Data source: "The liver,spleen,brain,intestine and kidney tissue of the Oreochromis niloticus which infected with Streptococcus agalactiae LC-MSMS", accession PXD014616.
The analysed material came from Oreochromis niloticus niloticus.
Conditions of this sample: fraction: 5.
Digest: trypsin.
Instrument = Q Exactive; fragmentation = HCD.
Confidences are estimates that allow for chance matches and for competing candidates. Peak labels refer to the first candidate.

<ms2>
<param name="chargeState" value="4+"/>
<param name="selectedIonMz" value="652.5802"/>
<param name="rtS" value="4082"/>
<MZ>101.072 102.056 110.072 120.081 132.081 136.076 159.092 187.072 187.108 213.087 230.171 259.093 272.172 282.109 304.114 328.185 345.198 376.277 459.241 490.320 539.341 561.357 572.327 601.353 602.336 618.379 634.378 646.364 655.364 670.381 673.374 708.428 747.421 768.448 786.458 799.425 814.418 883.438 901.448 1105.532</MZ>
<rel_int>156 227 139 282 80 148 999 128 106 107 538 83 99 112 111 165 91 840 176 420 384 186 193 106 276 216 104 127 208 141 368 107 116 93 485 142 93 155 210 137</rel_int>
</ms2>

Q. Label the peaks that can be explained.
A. 376.28: y1; 490.32: y2; 618.38: y3; 747.42: y4; 1105.53: y8; 345.20: b1; 459.24: b2; 572.33: b3; 673.37: b4; 786.46: b5; 601.35: y3-NH3; 655.36: b4-H2O; 768.45: b5-H2O; 187.07: GE internal; 259.09: EE internal; 304.11: TSD internal; 101.07: Imm-Q; 102.06: Imm-E; 159.09: Imm-W; 230.17: intact tag

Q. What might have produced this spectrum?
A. (tmt)-DNLTLWTSDVQGDGEEQNK(tmt)
Confidence in the match: 99%

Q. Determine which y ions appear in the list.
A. y1, y2, y3, y4 and y8.

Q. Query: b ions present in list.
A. b1, b2, b3, b4 and b5.

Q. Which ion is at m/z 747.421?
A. The signal at m/z 747.421 corresponds to y4, namely the last 4 residues (EQNK), charge 1+.

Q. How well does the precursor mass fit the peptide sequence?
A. The deviation from the calculated m/z of 652.5789 is +2.0 ppm.